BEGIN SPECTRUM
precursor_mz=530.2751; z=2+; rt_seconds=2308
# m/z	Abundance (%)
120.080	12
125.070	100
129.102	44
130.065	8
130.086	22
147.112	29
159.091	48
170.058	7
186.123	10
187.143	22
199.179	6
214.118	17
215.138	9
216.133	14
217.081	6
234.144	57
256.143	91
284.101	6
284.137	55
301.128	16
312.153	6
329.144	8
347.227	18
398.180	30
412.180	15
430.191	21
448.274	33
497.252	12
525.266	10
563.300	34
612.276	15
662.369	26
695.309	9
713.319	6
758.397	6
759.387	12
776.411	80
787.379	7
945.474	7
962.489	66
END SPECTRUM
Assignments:
| m/z | ion |
|---|---|
| 147.11 | y1 +K |
| 234.14 | y2 +S |
| 347.23 | y3 +L |
| 448.27 | y4 +T |
| 563.30 | y5 +D |
| 662.37 | y6 +V |
| 776.41 | y7 +N |
| 962.49 | y8 +W |
| 284.14 | b2 +PW |
| 398.18 | b3 +N |
| 497.25 | b4 +V |
| 612.28 | b5 +D |
| 713.32 | b6 +T |
| 129.10 | y1-H2O |
| 130.09 | y1-NH3 |
| 216.13 | y2-H2O |
| 758.40 | y7-H2O |
| 759.39 | y7-NH3 |
| 695.31 | b6-H2O |
| 256.14 | a2 |
| 186.12 | int. NV-CO |
| 187.14 | int. TL-CO |
| 214.12 | int. NV |
| 215.14 | int. TL |
| 217.08 | int. DT |
| 301.13 | int. WN |
| 329.14 | int. NVD |
| 430.19 | int. NVDT |
| 159.09 | immonium W |
Likeliest peptide: PWNVDTLSK, probability 0.99
Modified residues: none; Formula: C48H74N12O15; Error: -3.8 ppm; Bond coverage: 8 of 8; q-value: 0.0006; Protein: Hsp90 co-chaperone Cdc37 (CDC37, Q16543); Taxon: Homo sapiens; Cleavage: one end was not made by the enzyme; Residues the ladder does not order: none

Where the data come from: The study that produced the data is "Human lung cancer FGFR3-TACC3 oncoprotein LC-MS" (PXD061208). Taxonomy: Homo sapiens. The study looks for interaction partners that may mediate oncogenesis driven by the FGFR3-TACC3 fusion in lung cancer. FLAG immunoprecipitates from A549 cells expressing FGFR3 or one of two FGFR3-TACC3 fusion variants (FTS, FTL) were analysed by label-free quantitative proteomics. Conditions of this sample: strain: A549; material: cell lysate immunoprecipitate; extract: anti-FLAG immunoprecipitation. The digestion used trypsin. Peptides were fragmented with HCD and the spectra were recorded on Orbitrap Exploris 480.